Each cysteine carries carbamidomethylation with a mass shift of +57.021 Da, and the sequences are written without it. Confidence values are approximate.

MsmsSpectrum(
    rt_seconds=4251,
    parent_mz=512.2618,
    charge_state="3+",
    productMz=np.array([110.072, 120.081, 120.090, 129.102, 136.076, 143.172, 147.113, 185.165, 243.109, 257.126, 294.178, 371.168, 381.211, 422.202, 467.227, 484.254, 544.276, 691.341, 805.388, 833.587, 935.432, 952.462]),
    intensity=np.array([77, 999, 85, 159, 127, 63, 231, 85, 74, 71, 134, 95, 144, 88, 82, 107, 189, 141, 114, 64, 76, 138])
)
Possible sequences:
  GGQQLVFNFYSFK - 99%
PTMs: none
Chemical formula: C74H103N17O19
Monoisotopic mass: 1533.7616 Da
Share of listed intensity explained: 86%
Bonds covered: 10 of 12
Neutral mass: 1533.764 Da
Order taken from the database: G1-Q3
Interpreted peaks: 120.081 = Imm-F, 129.102 = y1-H2O, 136.076 = Imm-Y, 147.113 = y1, 243.109 = b3, 257.126 = QQ internal, 294.178 = y2, 371.168 = b4, 381.211 = y3, 467.227 = b5-NH3, 484.254 = b5, 544.276 = y4, 691.341 = y5, 805.388 = y6, 935.432 = y7-NH3, 952.462 = y7

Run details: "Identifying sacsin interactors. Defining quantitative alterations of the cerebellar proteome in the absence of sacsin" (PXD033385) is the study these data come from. Species listed for the study: Homo sapiens and Mus musculus. The study asks what sacsin, the protein lost in the neurodegenerative ataxia ARSACS, does in neurons. Endogenous sacsin was immunoprecipitated from SH-SY5Y cells differentiated into neurons, with SACS knockout cells as the negative control, to find its interactors. Label-free proteomics compared cerebella of 5-month-old Sacs knockout and wild-type mice (3 each, each injected twice). The sample: strain: C57BL/6; material: cerebellum; genotype: wild type; extract: whole tissue lysate (8 M urea); method: Orbitrap Exploris 480. Proteolysis was carried out with trypsin. Fragmentation | HCD.